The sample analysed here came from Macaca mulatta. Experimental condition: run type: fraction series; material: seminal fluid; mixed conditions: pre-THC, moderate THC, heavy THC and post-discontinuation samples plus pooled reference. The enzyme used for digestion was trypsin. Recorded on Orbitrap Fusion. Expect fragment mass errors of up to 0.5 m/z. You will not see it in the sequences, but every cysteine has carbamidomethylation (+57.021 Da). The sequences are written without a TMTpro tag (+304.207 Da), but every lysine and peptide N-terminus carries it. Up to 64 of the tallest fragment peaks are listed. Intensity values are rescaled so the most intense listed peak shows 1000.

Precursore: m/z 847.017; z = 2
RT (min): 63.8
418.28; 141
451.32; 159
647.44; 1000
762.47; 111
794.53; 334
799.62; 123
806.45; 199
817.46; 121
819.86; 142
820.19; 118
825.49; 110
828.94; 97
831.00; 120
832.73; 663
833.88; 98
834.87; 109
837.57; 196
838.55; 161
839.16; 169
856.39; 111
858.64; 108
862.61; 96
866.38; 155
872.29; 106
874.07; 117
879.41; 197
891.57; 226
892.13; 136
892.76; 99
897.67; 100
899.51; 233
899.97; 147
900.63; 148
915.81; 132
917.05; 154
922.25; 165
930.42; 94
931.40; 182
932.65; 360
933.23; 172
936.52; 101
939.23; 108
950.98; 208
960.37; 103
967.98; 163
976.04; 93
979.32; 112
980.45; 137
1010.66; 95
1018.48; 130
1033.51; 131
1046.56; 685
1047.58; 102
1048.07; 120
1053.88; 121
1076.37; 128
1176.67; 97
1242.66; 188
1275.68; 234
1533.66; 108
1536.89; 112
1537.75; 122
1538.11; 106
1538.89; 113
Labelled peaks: 418.28 (b1), 451.32 (y1), 647.44 (y3), 762.47 (b5), 794.53 (y4), 899.51 (b6), 1046.56 (b7), 1047.58 (b7 M+1), 1176.67 (y8), 1242.66 (b9), 1275.68 (y9)
Best match: IVGSTHFPVK (prob. 99%)
Chemical formula: C67[13C]14H131N15[15N]4O19
Matched intensity: 30%
Bond coverage: 6 of 9
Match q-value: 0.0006
Source protein: Zona pellucida binding protein (ZPBP, A0A5F7Z7R6)
Measured neutral mass: 1692.019 Da